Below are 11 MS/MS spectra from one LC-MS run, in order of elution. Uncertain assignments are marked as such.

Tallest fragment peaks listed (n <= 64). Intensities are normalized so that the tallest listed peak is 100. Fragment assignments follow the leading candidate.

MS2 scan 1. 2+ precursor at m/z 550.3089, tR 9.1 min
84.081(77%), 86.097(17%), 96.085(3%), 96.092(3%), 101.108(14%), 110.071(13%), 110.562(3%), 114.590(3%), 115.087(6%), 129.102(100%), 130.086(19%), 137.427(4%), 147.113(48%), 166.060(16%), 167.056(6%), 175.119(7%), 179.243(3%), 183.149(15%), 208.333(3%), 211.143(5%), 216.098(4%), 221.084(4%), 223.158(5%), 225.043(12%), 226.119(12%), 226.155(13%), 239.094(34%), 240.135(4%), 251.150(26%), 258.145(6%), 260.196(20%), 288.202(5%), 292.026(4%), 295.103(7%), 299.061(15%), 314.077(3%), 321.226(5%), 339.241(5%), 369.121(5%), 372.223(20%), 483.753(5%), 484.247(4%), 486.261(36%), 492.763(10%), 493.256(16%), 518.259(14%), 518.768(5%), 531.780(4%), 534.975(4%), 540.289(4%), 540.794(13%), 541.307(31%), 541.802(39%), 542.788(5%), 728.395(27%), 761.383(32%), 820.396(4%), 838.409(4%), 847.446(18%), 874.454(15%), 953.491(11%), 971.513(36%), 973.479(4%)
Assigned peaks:
147.113: y1 +K
372.223: y3 +PQ
761.383: y7
874.454: y8 +I
971.513: y9 +P
486.261: y9^2+
226.155: b2 +KP
339.241: b3 +I
728.395: b7
953.491: b9 +PQ
129.102: y1-H2O
130.086: y1-NH3
258.145: y2-NH3
321.226: b3-H2O
101.108: a1
541.307: p-H2O^2+
541.802: p-NH3^2+
183.149: internal PI-CO
211.143: internal PI
216.098: internal NT
226.119: internal PQ
84.081: imm K-NH3
86.097: imm L/I
Best candidate: KPINTSSPQK [medium]

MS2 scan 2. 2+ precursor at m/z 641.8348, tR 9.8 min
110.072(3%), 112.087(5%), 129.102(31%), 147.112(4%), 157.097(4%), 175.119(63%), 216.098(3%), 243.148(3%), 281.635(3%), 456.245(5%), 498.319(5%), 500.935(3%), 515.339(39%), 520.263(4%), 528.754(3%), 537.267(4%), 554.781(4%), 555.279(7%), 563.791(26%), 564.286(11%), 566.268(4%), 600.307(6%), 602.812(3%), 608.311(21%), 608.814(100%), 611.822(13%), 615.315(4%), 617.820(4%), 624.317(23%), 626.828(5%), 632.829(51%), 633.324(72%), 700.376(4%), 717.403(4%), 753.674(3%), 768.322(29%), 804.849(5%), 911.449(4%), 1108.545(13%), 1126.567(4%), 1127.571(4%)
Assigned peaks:
175.119: y1 +R
515.339: y4 +AIR
717.403: y6 +SD
456.245: y8^2+ +GH
520.263: y9^2+ +Q
1126.567: y10 +S
563.791: y10^2+
157.097: b2 +GV
566.268: b6
768.322: b8 +SD
1108.545: b11 +AIR
554.781: b11^2+
498.319: y4-NH3
700.376: y6-NH3
555.279: y10-NH3^2+
129.102: a2
632.829: p-H2O^2+
633.324: p-NH3^2+
216.098: internal SQ
110.072: imm H
112.087: imm R-NH3
1127.571: y10 iso1
Best candidate: GVSQGHSDAIRR [medium]

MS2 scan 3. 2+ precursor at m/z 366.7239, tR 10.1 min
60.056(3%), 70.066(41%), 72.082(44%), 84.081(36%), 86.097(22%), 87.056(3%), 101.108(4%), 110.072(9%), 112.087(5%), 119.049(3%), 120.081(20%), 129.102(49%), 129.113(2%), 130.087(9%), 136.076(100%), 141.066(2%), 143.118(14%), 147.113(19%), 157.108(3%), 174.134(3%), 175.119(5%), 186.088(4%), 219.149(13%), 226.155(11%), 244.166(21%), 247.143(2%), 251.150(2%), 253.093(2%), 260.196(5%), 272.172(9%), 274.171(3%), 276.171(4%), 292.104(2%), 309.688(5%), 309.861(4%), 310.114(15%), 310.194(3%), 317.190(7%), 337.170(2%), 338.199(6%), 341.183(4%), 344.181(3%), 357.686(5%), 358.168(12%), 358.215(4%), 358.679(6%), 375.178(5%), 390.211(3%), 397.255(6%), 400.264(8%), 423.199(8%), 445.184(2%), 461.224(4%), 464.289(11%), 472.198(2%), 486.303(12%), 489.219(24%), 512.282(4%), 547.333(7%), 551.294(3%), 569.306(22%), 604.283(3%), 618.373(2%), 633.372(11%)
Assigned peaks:
147.113: y1 +K
244.166: y2 +P
547.333: y5 +GFV
390.211: b4
129.102: y1-H2O
130.087: y1-NH3
226.155: y2-H2O
569.306: b6-NH3
101.108: a1
358.215: p-NH3^2+
70.066: imm P
72.082: imm V
84.081: imm K-NH3
120.081: imm F
Best candidate: KGGFVPK [low]

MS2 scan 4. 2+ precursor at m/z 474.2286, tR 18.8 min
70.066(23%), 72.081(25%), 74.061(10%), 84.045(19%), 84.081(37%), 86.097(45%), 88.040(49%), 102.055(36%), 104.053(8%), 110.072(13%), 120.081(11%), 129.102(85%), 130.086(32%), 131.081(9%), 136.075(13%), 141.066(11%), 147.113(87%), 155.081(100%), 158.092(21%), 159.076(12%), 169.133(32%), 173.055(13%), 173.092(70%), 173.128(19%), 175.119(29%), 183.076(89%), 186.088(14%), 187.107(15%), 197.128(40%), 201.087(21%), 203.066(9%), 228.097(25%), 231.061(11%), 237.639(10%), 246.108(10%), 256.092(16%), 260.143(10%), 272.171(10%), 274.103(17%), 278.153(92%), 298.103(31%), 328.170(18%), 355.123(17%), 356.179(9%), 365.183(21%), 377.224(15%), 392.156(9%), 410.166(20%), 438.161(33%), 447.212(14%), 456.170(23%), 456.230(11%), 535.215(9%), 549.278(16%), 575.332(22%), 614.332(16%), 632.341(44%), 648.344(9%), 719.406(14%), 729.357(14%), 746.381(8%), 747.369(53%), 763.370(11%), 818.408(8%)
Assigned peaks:
147.113: y1 +K
278.153: y2 +M
377.224: y3 +V
237.639: y4^2+ +P
632.341: y6 +GT
747.369: y7 +D
818.408: y8 +A
201.087: b2 +EA
129.102: y1-H2O
130.086: y1-NH3
260.143: y2-H2O
614.332: y6-H2O
729.357: y7-H2O
365.183: y7-H2O^2+
183.076: b2-H2O
298.103: b3-H2O
355.123: b4-H2O
456.170: b5-H2O
102.055: a1
173.092: a2
131.081: internal GT-CO
141.066: internal GT-H2O
159.076: internal GT
169.133: internal PV-CO
173.055: internal DG
197.128: internal PV
256.092: internal DGT-H2O
274.103: internal DGT
328.170: internal PVM
70.066: imm P
72.081: imm V
74.061: imm T
84.045: imm E-H2O
84.081: imm K-NH3
88.040: imm D
104.053: imm M
Best candidate: EADGTPVMK [high]
Matched intensity: 68%; Bonds covered: 7 of 8; Order taken from the database: G4-T5

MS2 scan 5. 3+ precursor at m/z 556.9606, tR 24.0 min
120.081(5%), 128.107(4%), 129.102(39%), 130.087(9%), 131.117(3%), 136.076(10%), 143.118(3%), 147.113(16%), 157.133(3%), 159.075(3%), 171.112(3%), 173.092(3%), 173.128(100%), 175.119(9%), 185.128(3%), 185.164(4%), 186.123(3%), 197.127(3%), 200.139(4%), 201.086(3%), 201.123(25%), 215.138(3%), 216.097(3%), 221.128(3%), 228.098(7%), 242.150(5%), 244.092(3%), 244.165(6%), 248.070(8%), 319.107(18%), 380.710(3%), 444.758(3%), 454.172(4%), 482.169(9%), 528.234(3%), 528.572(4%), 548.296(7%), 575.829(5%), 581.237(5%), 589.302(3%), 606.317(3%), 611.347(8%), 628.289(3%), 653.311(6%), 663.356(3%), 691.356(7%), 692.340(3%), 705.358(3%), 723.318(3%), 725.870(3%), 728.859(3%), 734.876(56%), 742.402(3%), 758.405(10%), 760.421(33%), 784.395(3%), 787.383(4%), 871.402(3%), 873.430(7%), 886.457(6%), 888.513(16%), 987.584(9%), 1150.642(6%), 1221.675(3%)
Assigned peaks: none
Best candidate: no reliable match

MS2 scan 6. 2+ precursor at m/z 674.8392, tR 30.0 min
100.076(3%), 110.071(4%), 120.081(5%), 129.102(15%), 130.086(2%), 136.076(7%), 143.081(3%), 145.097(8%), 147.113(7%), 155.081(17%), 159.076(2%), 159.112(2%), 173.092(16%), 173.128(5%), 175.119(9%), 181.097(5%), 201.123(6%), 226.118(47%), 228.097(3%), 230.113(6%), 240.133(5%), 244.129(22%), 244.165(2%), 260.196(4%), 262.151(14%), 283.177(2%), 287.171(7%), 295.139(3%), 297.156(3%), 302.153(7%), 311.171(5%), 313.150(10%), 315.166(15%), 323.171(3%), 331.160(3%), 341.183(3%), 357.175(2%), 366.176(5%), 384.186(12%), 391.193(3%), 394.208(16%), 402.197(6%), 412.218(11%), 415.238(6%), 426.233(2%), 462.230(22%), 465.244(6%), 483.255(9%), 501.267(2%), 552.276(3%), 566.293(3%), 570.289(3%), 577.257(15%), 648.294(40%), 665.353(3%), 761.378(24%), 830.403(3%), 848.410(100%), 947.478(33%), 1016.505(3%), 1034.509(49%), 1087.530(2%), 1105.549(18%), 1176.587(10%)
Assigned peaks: none
Best candidate: unidentified

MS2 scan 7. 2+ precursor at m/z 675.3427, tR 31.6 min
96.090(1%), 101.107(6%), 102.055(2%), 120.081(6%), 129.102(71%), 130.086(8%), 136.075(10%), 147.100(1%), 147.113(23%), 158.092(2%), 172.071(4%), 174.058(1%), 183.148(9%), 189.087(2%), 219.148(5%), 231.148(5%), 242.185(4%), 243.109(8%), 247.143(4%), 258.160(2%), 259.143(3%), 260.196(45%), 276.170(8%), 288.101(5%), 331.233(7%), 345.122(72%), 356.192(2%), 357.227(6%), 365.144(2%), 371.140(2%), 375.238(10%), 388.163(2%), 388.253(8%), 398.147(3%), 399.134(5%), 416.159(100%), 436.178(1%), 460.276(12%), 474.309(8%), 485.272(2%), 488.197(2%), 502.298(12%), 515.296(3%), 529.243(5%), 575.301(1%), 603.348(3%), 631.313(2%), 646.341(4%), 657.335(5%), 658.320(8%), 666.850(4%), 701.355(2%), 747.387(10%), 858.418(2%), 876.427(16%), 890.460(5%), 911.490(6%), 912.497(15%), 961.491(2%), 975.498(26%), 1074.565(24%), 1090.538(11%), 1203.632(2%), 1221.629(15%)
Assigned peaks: none
Best candidate: unidentified
Part of the spectrum fits: KFVVETADAEIK [z=2] - y1 147.113, y2 260.196, b2 276.170, b3 375.238, y4 460.276, b4 474.309, y5 575.301, b5 603.348, y6 646.341, y7 747.387, y8 876.427, b8 890.460, y9 975.498, y10 1074.565, b10 1090.538, b11 1203.632, y11 1221.629

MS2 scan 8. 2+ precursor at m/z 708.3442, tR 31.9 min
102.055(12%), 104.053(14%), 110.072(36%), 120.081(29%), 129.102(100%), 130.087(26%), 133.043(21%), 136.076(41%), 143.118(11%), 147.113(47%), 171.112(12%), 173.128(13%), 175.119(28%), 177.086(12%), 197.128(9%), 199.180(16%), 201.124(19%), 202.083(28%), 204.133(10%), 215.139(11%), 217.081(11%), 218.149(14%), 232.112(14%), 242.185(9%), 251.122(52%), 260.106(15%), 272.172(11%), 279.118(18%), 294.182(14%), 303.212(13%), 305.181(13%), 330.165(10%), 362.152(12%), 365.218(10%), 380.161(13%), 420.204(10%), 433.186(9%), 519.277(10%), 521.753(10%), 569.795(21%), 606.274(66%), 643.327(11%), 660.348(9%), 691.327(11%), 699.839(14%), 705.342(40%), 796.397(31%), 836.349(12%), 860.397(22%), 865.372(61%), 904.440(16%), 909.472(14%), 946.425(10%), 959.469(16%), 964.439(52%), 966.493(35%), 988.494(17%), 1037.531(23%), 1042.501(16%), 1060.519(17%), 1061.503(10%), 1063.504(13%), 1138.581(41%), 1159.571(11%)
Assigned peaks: none
Best candidate: unidentified

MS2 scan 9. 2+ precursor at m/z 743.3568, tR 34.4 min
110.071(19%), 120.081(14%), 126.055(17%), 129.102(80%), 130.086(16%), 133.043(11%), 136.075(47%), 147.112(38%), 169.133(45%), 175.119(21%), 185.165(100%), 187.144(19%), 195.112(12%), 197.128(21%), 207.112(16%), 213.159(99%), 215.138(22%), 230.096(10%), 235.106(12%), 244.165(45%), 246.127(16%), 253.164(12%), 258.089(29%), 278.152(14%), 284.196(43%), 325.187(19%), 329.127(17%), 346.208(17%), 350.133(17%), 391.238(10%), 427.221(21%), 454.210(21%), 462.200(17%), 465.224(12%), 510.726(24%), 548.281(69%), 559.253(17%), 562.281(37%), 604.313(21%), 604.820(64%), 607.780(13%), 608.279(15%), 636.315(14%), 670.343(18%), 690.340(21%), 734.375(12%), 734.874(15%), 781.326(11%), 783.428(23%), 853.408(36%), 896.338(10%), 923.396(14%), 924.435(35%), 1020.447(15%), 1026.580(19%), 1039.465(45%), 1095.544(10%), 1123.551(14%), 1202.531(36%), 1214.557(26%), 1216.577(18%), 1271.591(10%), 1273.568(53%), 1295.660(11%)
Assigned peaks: none
Best candidate: no confident match

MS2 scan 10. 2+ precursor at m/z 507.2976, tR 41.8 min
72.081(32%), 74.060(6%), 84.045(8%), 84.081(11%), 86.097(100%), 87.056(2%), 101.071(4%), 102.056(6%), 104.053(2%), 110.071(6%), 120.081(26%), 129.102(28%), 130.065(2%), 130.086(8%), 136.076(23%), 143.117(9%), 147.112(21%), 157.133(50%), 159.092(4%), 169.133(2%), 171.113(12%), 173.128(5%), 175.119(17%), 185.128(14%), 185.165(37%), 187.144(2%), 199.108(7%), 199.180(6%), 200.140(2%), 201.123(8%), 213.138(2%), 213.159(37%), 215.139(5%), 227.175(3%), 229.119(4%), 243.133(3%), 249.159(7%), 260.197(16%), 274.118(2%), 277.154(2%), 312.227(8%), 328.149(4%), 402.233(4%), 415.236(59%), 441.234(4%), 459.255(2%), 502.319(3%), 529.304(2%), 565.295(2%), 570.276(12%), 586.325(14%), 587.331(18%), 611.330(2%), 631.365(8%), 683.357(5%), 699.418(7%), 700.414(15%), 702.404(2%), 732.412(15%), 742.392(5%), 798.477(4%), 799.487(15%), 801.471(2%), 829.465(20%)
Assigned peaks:
147.112: y1 +K
260.197: y2 +I
502.319: y4 +LE
631.365: y5 +E
732.412: y6 +T
829.465: y7 +P
415.236: y7^2+
185.128: b2 +AL
129.102: y1-H2O
130.086: y1-NH3
157.133: a2
171.113: internal PT-CO
199.108: internal PT
215.139: internal EL-CO
243.133: internal EL
328.149: internal PTE
441.234: internal LPTE
570.276: internal PTELE
683.357: internal PTELEI
74.060: imm T
84.045: imm E-H2O
84.081: imm K-NH3
86.097: imm L/I
102.056: imm E
Best candidate: ALPTELEIK [fairly high]
Matched intensity: 55%; Bonds covered: 6 of 8; Order taken from the database: A1-L2, L6-E7

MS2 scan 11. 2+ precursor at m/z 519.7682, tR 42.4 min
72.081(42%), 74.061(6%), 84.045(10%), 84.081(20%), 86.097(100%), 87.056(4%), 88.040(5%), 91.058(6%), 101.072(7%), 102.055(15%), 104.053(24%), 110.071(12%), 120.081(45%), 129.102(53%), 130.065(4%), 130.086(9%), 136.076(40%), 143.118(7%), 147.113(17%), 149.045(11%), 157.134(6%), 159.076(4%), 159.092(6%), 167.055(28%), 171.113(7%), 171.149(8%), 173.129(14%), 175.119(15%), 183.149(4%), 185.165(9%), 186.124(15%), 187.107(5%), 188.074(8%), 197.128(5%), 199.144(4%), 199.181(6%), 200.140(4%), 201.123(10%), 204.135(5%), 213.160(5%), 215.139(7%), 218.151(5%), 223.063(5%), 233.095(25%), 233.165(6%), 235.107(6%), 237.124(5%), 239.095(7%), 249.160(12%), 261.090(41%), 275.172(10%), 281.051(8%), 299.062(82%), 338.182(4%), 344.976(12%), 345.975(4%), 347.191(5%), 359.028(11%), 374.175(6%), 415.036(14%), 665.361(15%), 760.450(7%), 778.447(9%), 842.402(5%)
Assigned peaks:
218.151: y2 +KA
275.172: y3 +G
665.361: y7
778.447: y8 +L
261.090: b2 +ME
374.175: b3 +L
200.140: y2-H2O
201.123: y2-NH3
233.095: a2
72.081: imm V
84.045: imm E-H2O
84.081: imm K-NH3
86.097: imm L/I
102.055: imm E
104.053: imm M
120.081: imm F
Best candidate: MELFGSVGKA [very low]

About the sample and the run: Peptides were generated by digestion with trypsin.